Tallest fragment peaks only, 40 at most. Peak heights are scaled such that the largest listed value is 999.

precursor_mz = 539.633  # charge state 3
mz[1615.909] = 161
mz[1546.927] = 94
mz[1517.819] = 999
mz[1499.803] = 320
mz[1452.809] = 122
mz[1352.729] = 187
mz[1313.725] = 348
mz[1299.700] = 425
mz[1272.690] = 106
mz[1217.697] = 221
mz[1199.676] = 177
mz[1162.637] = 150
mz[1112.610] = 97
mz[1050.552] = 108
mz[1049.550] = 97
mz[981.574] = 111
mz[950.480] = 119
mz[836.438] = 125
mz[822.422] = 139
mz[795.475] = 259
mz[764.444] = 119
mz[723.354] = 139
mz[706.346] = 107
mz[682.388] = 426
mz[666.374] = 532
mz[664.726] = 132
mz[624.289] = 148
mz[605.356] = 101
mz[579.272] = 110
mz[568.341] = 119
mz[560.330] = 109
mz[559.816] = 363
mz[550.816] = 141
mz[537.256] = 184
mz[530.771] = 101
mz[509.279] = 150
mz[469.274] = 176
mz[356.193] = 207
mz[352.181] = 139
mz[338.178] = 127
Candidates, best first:
#1 VWNVHSVLNVLHSL	very high
Mods: none | Formula: C75H117N21O19 | Monoisotopic mass: 1615.8835 Da | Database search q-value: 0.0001 | Observed mass: 1615.877 Da | Cleavage: one end was not made by the enzyme
Explained peaks: 338.178 is y3-H2O; 356.193 is y3; 469.274 is y4; 537.256 is WNVH internal; 550.816 is y10-H2O++; 559.816 is y10++; 568.341 is y5; 666.374 is y12++; 682.388 is y6; 723.354 is b6; 795.475 is y7; 822.422 is b7; 981.574 is y9; 1049.550 is b9; 1050.552 is b9 M+1; 1199.676 is y11-H2O; 1217.697 is y11; 1313.725 is y12-H2O; 1499.803 is y13-H2O; 1517.819 is y13

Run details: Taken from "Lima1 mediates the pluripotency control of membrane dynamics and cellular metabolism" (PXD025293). Sampled organism(s): Mus musculus. The sample: treatment: proximity-dependent biotinylation of Lima1 interactors; extract: anti-biotin antibody enrichment of biotinylated peptides. For digestion, trypsin was used. MS instrument: timsTOF Pro. Fragment peaks have been charge-reduced to 1+ wherever their charge could be determined.